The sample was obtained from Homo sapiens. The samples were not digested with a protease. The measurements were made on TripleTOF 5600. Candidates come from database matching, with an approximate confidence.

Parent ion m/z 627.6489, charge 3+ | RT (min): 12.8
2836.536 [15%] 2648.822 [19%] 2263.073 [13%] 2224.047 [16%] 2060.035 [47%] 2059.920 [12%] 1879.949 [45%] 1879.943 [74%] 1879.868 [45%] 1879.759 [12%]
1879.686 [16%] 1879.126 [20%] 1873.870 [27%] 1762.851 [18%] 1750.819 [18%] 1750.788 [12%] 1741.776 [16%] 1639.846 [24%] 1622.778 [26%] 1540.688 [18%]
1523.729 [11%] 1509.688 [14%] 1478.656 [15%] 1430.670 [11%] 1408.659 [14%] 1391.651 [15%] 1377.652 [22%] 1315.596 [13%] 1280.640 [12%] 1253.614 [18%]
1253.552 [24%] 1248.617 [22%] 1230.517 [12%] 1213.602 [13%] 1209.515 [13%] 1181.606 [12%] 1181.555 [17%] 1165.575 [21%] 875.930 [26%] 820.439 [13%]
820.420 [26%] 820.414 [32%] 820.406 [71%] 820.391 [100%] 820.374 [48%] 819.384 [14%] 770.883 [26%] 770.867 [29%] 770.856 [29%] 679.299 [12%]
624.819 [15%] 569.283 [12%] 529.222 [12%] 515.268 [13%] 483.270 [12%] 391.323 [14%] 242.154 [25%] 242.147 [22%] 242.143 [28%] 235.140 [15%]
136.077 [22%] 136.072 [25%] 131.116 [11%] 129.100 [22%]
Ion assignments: Y immonium at 136.077, b2 at 242.147, b9-NH3++ at 515.268, y11++ at 624.819, y13++ at 770.856, b7 at 819.384, y14++ at 820.391, y15-NH3++ at 875.930, y11 at 1248.617, y12 at 1377.652, y13-NH3 at 1523.729, y13 at 1540.688, y14-NH3 at 1622.778, y15-NH3 at 1750.819
First choice: IQVYEGERAMTKDNNL - good
Modifications: none
Molecular formula: C79H129N23O28S
Theoretical neutral mass: 1879.9098 Da
Precursor error: +8.0 ppm
Bond coverage: 5 of 15
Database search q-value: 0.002